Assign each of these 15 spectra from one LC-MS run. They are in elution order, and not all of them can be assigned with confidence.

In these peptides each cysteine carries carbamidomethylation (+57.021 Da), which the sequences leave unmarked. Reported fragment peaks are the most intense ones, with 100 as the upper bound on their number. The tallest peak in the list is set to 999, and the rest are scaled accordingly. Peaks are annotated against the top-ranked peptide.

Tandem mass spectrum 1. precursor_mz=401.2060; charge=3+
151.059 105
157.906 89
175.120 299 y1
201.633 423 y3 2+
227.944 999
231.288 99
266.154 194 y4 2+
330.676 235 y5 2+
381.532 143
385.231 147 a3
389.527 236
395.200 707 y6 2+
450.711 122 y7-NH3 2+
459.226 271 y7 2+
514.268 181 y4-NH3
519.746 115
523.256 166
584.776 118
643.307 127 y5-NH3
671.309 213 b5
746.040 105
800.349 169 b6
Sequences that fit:
1. QRQEEEARR | confident

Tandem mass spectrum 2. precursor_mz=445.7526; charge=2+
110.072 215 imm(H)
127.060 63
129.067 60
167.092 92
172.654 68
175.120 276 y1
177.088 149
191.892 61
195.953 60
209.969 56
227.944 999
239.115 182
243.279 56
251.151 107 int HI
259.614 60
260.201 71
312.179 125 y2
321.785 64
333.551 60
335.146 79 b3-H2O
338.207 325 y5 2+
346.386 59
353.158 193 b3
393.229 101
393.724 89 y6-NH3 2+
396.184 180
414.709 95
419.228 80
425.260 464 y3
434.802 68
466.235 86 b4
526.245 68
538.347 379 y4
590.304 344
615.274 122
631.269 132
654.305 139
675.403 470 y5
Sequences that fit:
1. SQHIIHR | confident

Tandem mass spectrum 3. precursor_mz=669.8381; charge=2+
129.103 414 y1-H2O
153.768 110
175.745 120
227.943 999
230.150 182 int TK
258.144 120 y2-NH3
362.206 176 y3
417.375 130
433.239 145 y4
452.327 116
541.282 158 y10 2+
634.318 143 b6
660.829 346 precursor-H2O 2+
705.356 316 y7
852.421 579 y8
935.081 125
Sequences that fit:
1. EGATKFGSQASQK | fairly confident

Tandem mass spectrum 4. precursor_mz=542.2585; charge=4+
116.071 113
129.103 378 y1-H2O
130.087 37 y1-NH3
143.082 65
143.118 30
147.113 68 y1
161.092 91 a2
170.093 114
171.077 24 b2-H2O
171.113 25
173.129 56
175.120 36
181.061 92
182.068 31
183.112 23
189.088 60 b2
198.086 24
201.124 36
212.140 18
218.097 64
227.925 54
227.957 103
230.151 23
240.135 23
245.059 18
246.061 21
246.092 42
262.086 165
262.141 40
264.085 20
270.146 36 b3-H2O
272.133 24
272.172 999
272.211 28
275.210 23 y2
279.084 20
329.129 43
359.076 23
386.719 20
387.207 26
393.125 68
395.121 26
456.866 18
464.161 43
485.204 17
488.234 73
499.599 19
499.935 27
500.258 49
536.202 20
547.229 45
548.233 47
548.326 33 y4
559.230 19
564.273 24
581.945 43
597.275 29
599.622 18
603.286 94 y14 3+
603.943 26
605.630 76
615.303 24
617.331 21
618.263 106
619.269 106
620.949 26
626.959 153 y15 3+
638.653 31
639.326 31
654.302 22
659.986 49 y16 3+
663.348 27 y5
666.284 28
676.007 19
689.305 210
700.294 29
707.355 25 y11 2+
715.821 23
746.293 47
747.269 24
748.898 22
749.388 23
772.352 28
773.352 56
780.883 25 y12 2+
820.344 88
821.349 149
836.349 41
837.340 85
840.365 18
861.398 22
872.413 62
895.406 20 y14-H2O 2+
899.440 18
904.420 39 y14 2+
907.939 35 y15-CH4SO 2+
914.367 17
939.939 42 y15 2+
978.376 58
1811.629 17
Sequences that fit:
1. STVASCM(ox)HRQETVDCLKK | fairly confident
Likely also present: NM(ox)MAACDPR/2 at m/z 541.22, with 175.12 y1; 262.09 b2; 272.17 y2; 393.13 b3; 547.23 y4; 689.31 y6; 820.34 y7

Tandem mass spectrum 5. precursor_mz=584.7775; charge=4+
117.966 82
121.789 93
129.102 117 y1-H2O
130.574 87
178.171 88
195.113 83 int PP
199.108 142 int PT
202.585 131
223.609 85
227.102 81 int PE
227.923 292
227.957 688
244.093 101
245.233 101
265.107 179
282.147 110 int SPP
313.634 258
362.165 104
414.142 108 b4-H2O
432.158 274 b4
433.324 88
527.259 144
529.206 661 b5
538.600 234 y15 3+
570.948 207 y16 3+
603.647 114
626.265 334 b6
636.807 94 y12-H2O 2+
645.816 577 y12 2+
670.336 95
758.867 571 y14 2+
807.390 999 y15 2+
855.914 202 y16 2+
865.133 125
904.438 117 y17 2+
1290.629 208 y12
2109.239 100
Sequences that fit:
1. SCSPPPPPPEPTSEGRDSGKEK | fairly confident

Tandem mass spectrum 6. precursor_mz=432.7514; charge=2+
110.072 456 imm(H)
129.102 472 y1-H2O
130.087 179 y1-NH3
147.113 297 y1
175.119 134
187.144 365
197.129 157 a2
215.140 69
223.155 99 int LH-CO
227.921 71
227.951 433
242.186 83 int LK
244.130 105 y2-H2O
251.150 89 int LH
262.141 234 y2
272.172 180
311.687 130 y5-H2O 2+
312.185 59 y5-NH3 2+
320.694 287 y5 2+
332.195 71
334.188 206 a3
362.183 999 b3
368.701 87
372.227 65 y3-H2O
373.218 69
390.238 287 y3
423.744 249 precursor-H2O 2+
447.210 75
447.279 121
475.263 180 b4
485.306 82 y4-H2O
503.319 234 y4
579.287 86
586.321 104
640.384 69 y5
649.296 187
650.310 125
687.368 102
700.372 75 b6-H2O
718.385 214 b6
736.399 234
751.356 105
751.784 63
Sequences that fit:
1. (pyro)-QLHLKDK | confident

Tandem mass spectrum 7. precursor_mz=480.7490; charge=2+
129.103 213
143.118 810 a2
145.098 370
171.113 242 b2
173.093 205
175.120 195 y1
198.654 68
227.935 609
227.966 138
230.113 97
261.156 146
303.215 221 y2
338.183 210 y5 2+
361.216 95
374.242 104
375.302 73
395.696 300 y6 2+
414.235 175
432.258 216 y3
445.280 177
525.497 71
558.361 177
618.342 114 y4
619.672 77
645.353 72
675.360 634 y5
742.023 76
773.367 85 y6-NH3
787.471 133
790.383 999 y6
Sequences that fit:
1. GLDGWEKR | confident

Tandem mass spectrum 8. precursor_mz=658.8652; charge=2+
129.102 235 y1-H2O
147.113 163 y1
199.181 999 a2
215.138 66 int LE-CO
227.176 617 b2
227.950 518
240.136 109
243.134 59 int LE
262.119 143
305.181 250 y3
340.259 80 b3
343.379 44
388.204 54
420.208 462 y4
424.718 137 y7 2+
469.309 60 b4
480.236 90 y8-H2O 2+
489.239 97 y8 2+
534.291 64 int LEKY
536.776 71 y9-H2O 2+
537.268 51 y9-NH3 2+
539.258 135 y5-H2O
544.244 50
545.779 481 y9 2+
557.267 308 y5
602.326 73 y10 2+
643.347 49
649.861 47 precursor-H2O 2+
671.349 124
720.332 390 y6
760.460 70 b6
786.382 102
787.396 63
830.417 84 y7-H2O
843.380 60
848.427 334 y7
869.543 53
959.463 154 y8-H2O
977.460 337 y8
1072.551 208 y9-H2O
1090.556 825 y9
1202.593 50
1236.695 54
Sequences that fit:
1. LILEKYHDGTK | confident

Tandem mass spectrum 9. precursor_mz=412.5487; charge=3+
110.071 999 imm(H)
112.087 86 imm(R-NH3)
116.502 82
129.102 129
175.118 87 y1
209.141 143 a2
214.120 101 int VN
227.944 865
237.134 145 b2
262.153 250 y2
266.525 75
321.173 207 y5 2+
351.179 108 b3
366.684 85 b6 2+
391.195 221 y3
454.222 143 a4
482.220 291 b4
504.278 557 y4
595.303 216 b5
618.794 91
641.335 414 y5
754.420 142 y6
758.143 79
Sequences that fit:
1. HVNMLHIESR | confident

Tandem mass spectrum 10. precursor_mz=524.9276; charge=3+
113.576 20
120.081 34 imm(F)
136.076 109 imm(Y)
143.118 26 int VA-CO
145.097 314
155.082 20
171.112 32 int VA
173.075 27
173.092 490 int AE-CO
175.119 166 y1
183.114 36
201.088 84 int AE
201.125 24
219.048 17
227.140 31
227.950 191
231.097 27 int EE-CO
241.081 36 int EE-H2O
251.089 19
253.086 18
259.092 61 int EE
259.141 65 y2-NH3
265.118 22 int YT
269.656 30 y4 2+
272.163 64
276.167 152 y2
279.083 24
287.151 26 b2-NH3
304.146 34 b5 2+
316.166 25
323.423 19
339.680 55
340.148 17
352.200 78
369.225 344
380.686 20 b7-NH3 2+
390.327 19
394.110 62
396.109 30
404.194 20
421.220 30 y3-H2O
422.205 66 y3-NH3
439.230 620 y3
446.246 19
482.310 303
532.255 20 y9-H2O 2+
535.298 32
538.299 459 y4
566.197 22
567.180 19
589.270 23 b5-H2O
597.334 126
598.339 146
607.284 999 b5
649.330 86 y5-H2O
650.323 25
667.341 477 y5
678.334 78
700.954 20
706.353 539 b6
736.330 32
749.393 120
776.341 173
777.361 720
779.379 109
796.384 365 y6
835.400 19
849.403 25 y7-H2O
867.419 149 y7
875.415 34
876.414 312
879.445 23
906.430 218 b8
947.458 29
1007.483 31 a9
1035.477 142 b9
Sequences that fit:
1. FRSTDVAEEVYTR | confident

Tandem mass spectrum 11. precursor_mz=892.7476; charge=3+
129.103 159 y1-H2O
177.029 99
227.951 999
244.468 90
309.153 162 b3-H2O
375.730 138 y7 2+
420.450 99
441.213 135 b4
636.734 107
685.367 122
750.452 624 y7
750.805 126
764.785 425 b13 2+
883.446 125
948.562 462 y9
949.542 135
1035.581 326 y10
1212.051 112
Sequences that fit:
1. (pyro)-QKSNSQCDSHDEEISPTPPNPVVK | tentative

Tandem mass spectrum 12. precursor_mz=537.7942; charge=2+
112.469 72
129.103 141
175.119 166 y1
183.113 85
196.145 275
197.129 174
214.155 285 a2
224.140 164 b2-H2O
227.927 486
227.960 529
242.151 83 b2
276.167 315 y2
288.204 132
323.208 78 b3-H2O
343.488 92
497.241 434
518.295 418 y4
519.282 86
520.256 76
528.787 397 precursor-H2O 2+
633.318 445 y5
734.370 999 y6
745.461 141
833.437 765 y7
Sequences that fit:
1. QLVTDLETR | confident

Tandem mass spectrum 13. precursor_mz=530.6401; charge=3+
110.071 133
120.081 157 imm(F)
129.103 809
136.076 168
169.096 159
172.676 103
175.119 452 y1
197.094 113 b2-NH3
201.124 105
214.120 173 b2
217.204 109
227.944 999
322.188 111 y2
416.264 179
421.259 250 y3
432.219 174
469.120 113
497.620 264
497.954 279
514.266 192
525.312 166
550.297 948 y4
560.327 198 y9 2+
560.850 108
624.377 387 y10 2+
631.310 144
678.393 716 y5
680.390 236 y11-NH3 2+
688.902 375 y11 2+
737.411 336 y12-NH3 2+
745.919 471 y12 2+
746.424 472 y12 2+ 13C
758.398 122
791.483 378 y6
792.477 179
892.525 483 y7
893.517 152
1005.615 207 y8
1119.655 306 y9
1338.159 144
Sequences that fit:
1. VNEKNLTLKEVFR | confident

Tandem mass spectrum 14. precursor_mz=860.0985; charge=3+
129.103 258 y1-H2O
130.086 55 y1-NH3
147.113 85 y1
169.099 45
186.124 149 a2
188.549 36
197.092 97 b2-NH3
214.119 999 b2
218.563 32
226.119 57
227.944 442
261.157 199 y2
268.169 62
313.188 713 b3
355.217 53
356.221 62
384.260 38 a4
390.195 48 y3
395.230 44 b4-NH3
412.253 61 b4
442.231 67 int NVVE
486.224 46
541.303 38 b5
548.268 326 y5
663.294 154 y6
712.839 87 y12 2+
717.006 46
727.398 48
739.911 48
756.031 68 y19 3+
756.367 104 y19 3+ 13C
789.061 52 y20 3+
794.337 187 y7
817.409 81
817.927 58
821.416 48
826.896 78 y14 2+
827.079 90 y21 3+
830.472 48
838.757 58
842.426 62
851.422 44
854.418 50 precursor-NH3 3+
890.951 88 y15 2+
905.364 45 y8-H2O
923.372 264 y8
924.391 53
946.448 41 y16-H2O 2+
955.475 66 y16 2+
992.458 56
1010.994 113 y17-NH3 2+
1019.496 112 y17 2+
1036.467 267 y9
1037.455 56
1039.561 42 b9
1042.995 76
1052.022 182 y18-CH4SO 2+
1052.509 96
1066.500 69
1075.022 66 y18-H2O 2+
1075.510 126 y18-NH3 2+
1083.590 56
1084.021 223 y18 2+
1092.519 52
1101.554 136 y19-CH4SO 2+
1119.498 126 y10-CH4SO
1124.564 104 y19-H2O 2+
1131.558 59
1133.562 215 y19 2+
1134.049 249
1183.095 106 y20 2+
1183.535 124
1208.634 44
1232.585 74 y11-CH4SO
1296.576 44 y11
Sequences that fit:
1. VNVVEQEKIDKLM(ox)IEMDGTENK | confident

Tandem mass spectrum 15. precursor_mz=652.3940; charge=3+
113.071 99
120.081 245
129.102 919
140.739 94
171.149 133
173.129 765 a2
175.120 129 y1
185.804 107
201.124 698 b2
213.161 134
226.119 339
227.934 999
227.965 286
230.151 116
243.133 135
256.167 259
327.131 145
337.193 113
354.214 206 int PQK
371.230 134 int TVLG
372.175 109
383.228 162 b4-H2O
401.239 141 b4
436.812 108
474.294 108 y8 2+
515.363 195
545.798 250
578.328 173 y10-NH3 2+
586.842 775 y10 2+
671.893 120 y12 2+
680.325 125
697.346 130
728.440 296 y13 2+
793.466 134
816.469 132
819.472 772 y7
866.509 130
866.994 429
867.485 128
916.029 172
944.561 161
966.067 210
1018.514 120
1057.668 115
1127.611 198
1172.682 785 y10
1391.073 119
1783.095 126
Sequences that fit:
1. SLVTVLGIPQKPIITGYR | fairly confident

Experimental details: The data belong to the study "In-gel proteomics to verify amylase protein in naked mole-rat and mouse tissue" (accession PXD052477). The study covers Mus musculus and Heterocephalus glaber. Sample conditions: extract: in-gel tryptic digest. The peptides come from proteins digested with trypsin. How were the spectra acquired? On Orbitrap Exploris 480, using HCD.